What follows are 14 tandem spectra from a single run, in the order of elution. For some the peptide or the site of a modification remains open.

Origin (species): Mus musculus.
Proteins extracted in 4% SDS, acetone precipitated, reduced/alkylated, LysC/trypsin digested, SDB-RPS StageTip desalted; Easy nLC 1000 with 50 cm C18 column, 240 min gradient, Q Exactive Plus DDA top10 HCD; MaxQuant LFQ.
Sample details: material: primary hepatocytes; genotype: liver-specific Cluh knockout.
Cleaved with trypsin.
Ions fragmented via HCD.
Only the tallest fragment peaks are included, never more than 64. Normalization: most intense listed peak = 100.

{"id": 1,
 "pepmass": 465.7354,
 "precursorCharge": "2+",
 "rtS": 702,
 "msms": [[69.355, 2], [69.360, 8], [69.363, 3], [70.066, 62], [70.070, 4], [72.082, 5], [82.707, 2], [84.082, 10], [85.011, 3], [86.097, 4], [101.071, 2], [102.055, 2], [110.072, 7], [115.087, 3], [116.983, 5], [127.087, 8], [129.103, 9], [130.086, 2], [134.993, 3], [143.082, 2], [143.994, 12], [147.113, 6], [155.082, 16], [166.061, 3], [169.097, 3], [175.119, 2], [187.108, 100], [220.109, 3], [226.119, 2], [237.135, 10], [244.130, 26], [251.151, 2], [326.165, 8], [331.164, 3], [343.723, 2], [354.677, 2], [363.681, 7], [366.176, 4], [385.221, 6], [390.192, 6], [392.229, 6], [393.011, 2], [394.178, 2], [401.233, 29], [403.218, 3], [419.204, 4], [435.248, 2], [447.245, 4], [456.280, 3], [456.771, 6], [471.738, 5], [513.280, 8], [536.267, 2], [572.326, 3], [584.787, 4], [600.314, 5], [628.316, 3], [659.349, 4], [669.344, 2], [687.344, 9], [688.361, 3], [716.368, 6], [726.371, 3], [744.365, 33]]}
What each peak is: 187.108 y(2) +PA | 244.130 y(3) +G | 331.164 y(4) +S | 385.221 b(3) +RVQ[Deamidated] | 513.280 b(4) +Q | 600.314 b(5) +S | 687.344 b(6) +S | 744.365 b(7) +G | 169.097 y(2)-H2O | 226.119 y(3)-H2O | 363.681 b(7)-H2O²⁺ | 659.349 a(6) | 716.368 a(7) | 127.087 int(GP-CO) | 155.082 int(GP) | 70.066 immonium P | 72.082 immonium V | 101.071 immonium Q
Best hit: RVQ[Deamidated]QSSGPA
Conf.: 0.90
Chemical formula: C37H63N13O15 | Calculated mass: 929.4567 Da | Taxon: Mus musculus

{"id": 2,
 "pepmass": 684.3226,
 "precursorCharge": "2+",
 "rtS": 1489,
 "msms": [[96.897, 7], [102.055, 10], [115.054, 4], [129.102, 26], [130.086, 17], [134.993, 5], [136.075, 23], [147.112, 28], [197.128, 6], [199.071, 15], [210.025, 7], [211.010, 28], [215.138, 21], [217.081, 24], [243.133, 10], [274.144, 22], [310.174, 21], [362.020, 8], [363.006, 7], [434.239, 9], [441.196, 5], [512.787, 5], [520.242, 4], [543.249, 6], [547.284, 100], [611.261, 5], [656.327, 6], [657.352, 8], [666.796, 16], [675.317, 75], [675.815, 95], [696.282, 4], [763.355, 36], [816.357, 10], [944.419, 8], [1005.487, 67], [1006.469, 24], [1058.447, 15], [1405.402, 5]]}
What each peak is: 147.112 y(1) +K | 310.174 y(2) +Y | 543.249 b(4) | 656.327 b(5) +I | 816.357 b(6) +C[Carbamidomethyl] | 944.419 b(7) +Q | 1058.447 b(8) +N | 611.261 b(9)²⁺ +Y | 129.102 y(1)-H2O | 130.086 y(1)-NH3 | 675.317 parent-H2O²⁺ | 675.815 parent-NH3²⁺ | 102.055 immonium E | 136.075 immonium Y
Best hit: QRQ[Deamidated]EIC[Carbamidomethyl]QNYK
Conf.: 0.55
Alternatives: Q[Deamidated]RQEIC[Carbamidomethyl]QNYK - 0.40

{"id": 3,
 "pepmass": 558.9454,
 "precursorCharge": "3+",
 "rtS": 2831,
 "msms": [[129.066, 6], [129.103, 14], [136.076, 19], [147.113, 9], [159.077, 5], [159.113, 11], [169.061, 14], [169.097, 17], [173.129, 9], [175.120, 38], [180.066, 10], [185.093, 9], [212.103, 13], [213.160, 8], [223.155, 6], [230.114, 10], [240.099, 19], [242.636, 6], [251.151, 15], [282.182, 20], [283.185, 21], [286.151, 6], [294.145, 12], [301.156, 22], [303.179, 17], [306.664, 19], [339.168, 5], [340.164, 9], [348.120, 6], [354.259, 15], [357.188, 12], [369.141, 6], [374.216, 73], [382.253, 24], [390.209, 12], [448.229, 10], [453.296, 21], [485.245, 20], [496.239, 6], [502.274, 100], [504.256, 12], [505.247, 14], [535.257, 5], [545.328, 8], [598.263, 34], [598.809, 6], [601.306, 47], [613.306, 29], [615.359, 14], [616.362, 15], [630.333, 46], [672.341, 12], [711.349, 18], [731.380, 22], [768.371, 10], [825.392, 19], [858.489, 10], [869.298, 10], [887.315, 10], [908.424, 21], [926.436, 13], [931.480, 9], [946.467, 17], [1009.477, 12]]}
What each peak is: no assignments
Best hit: no peptide assigned

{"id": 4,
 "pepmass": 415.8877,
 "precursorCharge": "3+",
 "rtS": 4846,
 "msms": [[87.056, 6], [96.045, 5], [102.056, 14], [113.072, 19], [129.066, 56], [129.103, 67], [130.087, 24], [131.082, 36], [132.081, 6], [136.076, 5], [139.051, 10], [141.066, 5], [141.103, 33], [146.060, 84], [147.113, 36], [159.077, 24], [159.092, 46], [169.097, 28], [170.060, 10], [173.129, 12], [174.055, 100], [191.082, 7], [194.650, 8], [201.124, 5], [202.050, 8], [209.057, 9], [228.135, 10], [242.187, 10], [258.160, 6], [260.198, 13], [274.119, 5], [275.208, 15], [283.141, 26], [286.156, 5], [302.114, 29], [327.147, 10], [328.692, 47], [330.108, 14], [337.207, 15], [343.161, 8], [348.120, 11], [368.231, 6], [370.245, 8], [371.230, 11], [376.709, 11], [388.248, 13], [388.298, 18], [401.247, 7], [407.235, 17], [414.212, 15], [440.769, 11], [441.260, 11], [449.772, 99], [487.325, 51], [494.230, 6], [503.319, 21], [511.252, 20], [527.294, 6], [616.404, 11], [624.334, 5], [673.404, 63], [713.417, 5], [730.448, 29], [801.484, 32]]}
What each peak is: 147.113 y(1) +K | 275.208 y(2) +K | 194.650 y(3)²⁺ +L | 503.319 y(4) +D | 616.404 y(5) +L | 730.448 y(6) +N | 801.484 y(7) +A | 401.247 y(7)²⁺ | 449.772 y(8)²⁺ +P | 348.120 b(2) +EW[Dioxidation] | 129.103 y(1)-H2O | 130.087 y(1)-NH3 | 713.417 y(6)-NH3 | 440.769 y(8)-H2O²⁺ | 441.260 y(8)-NH3²⁺ | 330.108 b(2)-H2O | 102.056 a(1) | 283.141 int(PAN) | 343.161 int(NLD) | 511.252 int(PANLD) | 624.334 int(PANLDL) | 87.056 immonium N | 159.092 immonium W
Best hit: EW[Dioxidation]PANLDLKK
Conf.: 0.90
Chemical formula: C56H88N14O18 | Calculated mass: 1244.6401 Da | Taxon: Mus musculus

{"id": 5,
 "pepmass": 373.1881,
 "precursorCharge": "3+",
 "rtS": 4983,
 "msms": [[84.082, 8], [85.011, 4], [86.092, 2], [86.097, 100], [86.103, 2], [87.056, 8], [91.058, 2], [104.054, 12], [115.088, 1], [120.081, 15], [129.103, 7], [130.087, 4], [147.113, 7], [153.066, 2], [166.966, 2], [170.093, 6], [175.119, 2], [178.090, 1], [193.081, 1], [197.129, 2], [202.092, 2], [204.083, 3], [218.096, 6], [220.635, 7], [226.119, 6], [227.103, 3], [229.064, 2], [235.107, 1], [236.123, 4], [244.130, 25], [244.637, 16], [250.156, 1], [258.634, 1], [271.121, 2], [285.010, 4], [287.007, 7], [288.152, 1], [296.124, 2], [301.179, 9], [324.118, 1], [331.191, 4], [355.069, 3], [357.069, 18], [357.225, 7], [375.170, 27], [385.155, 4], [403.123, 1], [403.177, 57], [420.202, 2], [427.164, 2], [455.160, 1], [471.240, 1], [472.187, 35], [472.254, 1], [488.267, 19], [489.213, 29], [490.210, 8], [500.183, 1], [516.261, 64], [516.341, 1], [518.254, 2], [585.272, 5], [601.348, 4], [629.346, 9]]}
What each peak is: 147.113 y(1) +K | 244.130 y(2) +D[Dehydrated] | 375.170 y(3) +M | 489.213 y(4) +N | 288.152 b(2) +MR | 403.177 b(3) +D | 202.092 b(3)²⁺ | 516.261 b(4) +I | 258.634 b(4)²⁺ | 629.346 b(5) +L | 129.103 y(1)-H2O | 130.087 y(1)-NH3 | 226.119 y(2)-H2O | 227.103 y(2)-NH3 | 472.187 y(4)-NH3 | 585.272 y(5)-NH3 | 271.121 b(2)-NH3 | 488.267 a(4) | 601.348 a(5) | 229.064 int(MD[Dehydrated]) | 84.082 immonium K-NH3 | 86.097 immonium L/I | 87.056 immonium N | 104.054 immonium M
Best hit: MRDILNMD[Dehydrated]K
Conf.: 0.90
Chemical formula: C46H80N14O14S2 | Calculated mass: 1116.5420 Da | Taxon: Mus musculus

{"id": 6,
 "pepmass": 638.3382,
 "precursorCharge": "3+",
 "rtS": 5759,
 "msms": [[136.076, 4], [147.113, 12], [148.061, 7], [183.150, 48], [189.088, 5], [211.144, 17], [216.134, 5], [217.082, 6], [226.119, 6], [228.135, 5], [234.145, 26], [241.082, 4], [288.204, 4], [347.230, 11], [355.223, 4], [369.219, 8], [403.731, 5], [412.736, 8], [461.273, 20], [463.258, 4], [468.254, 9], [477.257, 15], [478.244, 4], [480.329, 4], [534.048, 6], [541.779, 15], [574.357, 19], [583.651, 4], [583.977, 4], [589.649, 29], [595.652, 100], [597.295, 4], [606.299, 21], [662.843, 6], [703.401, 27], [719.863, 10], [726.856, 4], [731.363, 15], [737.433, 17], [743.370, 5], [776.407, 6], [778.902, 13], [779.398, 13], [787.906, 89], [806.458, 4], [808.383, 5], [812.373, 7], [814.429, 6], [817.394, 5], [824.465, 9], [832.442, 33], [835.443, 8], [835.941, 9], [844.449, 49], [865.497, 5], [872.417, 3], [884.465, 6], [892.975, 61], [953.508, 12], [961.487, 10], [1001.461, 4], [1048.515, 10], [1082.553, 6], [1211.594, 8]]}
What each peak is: 147.113 y(1) +K | 234.145 y(2) +S | 347.230 y(3) +L | 461.273 y(4) +N | 574.357 y(5) +I | 703.401 y(6) +E | 832.442 y(7) +E | 961.487 y(8) +E | 1048.515 y(9) +S | 731.363 y(13)²⁺ | 787.906 y(14)²⁺ +L | 844.449 y(15)²⁺ +I | 892.975 y(16)²⁺ +P | 595.652 y(16)³⁺ | 226.119 b(3) +GAP | 737.433 b(7) | 369.219 b(7)²⁺ | 865.497 b(9) +GA | 216.134 y(2)-H2O | 814.429 y(7)-H2O | 778.902 y(14)-H2O²⁺ | 779.398 y(14)-NH3²⁺ | 835.443 y(15)-H2O²⁺ | 835.941 y(15)-NH3²⁺ | 884.465 y(16)-NH3²⁺ | 468.254 b(10)-NH3²⁺ | 597.295 b(12)-NH3²⁺ | 183.150 int(PI-CO) | 189.088 int(SE-CO) | 211.144 int(PI) | 217.082 int(SE) | 228.135 int(IN) | 480.329 int(PILR)
Best hit: GAPILREGASEEEINLSK
Conf.: 0.99
Chemical formula: C81H137N23O30 | Calculated mass: 1911.9902 Da | Taxon: Mus musculus

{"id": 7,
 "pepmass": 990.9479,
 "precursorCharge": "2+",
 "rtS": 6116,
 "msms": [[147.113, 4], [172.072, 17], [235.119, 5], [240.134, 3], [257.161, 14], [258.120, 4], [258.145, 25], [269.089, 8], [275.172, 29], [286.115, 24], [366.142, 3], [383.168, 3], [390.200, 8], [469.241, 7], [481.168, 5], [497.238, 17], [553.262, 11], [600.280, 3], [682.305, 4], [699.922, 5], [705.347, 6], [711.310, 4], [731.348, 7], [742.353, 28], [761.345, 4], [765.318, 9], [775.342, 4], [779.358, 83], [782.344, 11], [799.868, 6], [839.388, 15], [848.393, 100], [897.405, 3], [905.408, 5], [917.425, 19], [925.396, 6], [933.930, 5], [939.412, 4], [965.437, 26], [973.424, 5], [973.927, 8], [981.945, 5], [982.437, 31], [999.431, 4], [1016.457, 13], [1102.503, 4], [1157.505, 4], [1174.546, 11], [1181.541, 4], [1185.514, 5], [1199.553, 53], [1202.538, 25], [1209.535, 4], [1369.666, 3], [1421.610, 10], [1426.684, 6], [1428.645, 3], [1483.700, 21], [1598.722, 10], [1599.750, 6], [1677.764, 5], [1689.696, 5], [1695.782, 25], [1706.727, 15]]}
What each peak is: 147.113 y(1) +K | 275.172 y(2) +Q | 390.200 y(3) +D | 553.262 y(4) +Y | 682.305 y(5) +E | 779.358 y(6) +P | 965.437 y(7) +W | 1102.503 y(8) +H | 1199.553 y(9) +P | 600.280 y(9)²⁺ | 1369.666 y(11) +GL | 1426.684 y(12) +G | 1483.700 y(13) +G | 742.353 y(13)²⁺ | 1598.722 y(14) +N[Deamidated] | 799.868 y(14)²⁺ | 1695.782 y(15) +P | 848.393 y(15)²⁺ | 905.408 y(16)²⁺ +N | 933.930 y(17)²⁺ +G | 172.072 b(2) +NG | 286.115 b(3) +N | 383.168 b(4) +P | 782.344 b(9) | 1016.457 b(11) +PH | 1202.538 b(12) +W | 1428.645 b(14) +PE | 1706.727 b(16) +YD | 257.161 y(2)-H2O | 258.145 y(2)-NH3 | 761.345 y(6)-H2O | 1181.541 y(9)-H2O | 1677.764 y(15)-H2O | 839.388 y(15)-H2O²⁺ | 269.089 b(3)-NH3 | 366.142 b(4)-NH3 | 481.168 b(5)-NH3 | 765.318 b(9)-NH3 | 999.431 b(11)-NH3 | 1185.514 b(12)-NH3 | 1689.696 b(16)-NH3 | 258.120 a(3) | 1174.546 a(12) | 981.945 parent-H2O²⁺ | 982.437 parent-NH3²⁺ | 235.119 int(PH) | 497.238 int(PN[Deamidated]GGGL)
Best hit: NGNPN[Deamidated]GGGLPHWPEYDQK
Conf.: 0.99
Chemical formula: C87H121N25O29 | Calculated mass: 1979.8762 Da | Taxon: Mus musculus

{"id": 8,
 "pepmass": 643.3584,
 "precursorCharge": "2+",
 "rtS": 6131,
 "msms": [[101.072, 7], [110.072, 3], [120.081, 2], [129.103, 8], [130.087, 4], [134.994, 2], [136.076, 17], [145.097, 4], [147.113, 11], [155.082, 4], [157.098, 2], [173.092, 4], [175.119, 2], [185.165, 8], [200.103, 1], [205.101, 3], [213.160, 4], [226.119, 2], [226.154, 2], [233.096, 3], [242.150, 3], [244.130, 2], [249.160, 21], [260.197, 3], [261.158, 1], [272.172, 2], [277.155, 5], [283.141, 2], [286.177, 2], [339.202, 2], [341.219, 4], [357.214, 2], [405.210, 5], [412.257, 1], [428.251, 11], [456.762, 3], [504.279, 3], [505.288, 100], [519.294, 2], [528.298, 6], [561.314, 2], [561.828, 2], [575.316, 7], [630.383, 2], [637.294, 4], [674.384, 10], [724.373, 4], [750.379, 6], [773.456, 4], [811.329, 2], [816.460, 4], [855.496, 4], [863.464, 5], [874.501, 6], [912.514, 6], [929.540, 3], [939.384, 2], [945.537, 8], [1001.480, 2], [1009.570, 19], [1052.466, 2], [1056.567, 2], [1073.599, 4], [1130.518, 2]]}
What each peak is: 147.113 y(1) +K | 260.197 y(2) +I | 630.383 y(5) +Q[Deamidated]QI | 855.496 y(7) +PQ | 428.251 y(7)²⁺ | 912.514 y(8) +G | 456.762 y(8)²⁺ | 1009.570 y(9) +P | 505.288 y(9)²⁺ | 561.828 y(10)²⁺ +L | 277.155 b(2) +YL | 129.103 y(1)-H2O | 130.087 y(1)-NH3 | 249.160 a(2) | 155.082 int(PG) | 226.119 int(PQ) | 242.150 int(QI) | 283.141 int(GPQ) | 637.294 int(PGPQQ[Deamidated]Q) | 101.072 immonium Q | 136.076 immonium Y
Best hit: YLPGPQQ[Deamidated]QIIK
Conf.: 0.45
Alternatives: YLPGPQQQ[Deamidated]IIK - 0.40

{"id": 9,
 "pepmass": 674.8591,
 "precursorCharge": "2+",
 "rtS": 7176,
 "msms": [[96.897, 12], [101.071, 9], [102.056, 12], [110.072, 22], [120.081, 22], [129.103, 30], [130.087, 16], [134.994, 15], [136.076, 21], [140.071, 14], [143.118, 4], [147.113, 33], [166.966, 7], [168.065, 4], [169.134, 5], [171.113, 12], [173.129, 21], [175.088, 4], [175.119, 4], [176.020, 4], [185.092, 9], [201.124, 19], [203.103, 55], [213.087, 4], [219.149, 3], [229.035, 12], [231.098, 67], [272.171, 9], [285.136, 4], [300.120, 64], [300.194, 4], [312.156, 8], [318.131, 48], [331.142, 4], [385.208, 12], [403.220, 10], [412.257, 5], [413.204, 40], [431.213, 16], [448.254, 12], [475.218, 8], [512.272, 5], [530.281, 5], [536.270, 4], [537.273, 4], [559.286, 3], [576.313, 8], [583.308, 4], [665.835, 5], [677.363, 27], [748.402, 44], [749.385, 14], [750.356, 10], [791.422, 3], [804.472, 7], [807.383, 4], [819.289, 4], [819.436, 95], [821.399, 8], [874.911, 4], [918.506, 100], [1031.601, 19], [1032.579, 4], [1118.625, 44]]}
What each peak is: 147.113 y(1) +K | 448.254 y(3) +W[Oxidation]V | 576.313 y(4) +Q | 677.363 y(5) +T | 748.402 y(6) +A | 819.436 y(7) +A | 918.506 y(8) +V | 1031.601 y(9) +I | 1118.625 y(10) +S | 231.098 b(2) +TE | 318.131 b(3) +S | 431.213 b(4) +I | 530.281 b(5) +V | 129.103 y(1)-H2O | 130.087 y(1)-NH3 | 559.286 y(4)-NH3 | 213.087 b(2)-H2O | 300.120 b(3)-H2O | 413.204 b(4)-H2O | 512.272 b(5)-H2O | 583.308 b(6)-H2O | 203.103 a(2) | 403.220 a(4) | 143.118 int(VA-CO) | 171.113 int(VA) | 173.129 int(SI-CO) | 201.124 int(SI) | 300.194 int(SIV) | 331.142 int(QW[Oxidation]) | 101.071 immonium Q | 102.056 immonium E
Best hit: TESIVAATQW[Oxidation]VK
Conf.: 0.75

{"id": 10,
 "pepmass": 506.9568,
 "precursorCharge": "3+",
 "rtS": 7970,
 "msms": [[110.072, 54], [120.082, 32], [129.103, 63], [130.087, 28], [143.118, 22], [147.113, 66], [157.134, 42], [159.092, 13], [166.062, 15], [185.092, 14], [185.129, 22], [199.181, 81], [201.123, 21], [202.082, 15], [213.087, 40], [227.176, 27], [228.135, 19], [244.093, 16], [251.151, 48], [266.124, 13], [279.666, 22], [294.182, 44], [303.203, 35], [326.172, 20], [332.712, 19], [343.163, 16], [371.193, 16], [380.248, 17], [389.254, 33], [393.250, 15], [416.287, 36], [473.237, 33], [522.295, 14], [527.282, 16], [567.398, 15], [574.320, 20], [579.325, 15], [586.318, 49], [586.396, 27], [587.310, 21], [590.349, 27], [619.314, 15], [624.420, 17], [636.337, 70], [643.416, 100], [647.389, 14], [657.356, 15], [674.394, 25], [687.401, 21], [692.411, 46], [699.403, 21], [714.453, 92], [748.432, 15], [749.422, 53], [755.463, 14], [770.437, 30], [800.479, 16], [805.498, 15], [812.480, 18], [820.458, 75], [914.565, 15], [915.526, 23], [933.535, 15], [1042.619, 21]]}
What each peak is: 147.113 y(1) +K | 294.182 y(2) +F | 393.250 y(3) +V | 522.295 y(4) +Q[Deamidated] | 636.337 y(5) +N | 749.422 y(6) +I | 820.458 y(7) +A | 933.535 y(8) +L | 473.237 b(4) | 586.318 b(5) +I | 699.403 b(6) +L | 770.437 b(7) +A | 129.103 y(1)-H2O | 130.087 y(1)-NH3 | 619.314 y(5)-NH3 | 579.325 y(10)-H2O²⁺ | 343.163 int(NQ[Deamidated]V) | 371.193 int(QEI) | 120.082 immonium F
Best hit: SKQEILAINQ[Deamidated]VFK
Conf.: 0.95
Chemical formula: C69H115N17O21 | Calculated mass: 1517.8453 Da | Taxon: Mus musculus

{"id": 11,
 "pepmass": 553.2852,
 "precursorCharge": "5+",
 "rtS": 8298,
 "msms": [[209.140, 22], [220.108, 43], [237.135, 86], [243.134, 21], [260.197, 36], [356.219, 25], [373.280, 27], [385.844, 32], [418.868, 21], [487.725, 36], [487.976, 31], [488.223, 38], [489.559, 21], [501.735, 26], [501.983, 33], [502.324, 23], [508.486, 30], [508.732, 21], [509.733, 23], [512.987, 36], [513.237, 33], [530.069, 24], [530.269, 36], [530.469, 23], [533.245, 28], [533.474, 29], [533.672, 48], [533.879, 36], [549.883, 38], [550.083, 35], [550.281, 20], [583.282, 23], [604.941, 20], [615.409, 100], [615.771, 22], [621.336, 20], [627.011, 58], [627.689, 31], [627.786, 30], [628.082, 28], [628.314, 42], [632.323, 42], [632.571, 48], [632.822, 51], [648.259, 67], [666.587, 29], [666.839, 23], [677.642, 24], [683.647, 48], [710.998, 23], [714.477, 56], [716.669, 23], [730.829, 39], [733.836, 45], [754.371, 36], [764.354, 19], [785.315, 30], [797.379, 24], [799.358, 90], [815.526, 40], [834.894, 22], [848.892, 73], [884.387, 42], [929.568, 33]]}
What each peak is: no assignments
Best hit: not identified

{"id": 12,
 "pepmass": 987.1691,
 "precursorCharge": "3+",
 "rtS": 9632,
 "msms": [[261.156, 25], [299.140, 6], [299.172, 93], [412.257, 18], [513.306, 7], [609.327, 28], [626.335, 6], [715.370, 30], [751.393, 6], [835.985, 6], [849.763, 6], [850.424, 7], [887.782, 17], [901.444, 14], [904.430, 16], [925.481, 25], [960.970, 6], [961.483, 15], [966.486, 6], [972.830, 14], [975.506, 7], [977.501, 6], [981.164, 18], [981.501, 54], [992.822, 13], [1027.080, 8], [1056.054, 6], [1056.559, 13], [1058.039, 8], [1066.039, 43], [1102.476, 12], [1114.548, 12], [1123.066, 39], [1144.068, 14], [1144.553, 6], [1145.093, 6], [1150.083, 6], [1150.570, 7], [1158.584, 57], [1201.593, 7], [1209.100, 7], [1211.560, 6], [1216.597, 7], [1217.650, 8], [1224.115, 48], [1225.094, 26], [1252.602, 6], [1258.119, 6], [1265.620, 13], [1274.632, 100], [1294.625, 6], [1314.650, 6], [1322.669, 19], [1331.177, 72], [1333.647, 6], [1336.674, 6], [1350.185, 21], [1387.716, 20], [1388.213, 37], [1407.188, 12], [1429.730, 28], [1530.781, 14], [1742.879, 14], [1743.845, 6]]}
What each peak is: no assignments
Best hit: none found

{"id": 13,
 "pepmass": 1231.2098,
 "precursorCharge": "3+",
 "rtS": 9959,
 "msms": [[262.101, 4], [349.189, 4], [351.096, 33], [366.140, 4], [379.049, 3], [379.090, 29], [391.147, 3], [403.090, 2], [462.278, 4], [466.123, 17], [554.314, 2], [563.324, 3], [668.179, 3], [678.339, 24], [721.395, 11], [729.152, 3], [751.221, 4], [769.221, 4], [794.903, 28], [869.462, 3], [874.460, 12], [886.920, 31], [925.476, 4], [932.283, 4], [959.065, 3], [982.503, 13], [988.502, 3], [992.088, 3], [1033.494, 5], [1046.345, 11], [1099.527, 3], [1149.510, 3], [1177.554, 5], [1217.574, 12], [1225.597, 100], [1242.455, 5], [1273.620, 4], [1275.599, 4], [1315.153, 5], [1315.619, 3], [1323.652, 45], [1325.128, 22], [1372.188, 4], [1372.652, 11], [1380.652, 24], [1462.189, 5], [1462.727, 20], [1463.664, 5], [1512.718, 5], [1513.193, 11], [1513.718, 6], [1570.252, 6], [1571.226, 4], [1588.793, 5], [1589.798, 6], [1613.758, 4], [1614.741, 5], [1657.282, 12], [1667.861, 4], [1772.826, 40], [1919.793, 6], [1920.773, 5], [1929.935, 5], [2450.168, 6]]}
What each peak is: 349.189 y(3) +MAK | 462.278 y(4) +L | 563.324 y(5) +T | 721.395 y(7) +GT | 925.476 y(9) +GF | 982.503 y(10) +G | 1273.620 y(12) +YQ | 1772.826 y(17) | 886.920 y(17)²⁺ | 1033.494 y(20)²⁺ +HGV | 2450.168 y(24) | 1225.597 y(24)²⁺ | 1323.652 y(26)²⁺ +PV | 1380.652 y(27)²⁺ +N | 1462.189 y(28)²⁺ +Y | 1512.718 y(29)²⁺ +T | 1570.252 y(30)²⁺ +D | 1613.758 y(31)²⁺ +S | 1657.282 y(32)²⁺ +S | 1046.345 b(8) | 1242.455 b(10) +PV | 1919.793 b(17) | 1315.153 y(26)-NH3²⁺ | 751.221 b(6)-H2O | 391.147 int(SSDT)
Best hit: C[Carbamidomethyl]W[Dioxidation]SSDTYNPVPGVMHGVPSSNNYQGGFGTTLMAK
Conf.: 0.90
Chemical formula: C159H235N43O53S3 | Calculated mass: 3690.6178 Da | Taxon: Mus musculus

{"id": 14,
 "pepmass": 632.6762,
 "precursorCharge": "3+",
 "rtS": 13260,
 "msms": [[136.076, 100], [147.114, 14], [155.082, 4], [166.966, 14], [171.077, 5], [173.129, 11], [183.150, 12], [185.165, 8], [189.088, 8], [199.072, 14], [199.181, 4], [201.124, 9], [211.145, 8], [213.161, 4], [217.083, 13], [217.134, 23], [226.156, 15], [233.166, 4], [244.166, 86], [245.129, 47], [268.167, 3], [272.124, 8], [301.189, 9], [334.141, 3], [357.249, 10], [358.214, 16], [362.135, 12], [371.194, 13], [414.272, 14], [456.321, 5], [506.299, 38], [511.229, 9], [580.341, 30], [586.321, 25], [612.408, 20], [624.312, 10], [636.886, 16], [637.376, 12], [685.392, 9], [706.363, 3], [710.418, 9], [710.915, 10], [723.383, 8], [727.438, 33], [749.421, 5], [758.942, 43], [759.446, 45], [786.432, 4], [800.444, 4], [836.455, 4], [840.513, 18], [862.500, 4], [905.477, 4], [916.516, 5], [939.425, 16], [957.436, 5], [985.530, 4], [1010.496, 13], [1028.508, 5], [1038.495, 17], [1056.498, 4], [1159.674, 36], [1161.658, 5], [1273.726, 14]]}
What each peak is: no assignments
Best hit: unknown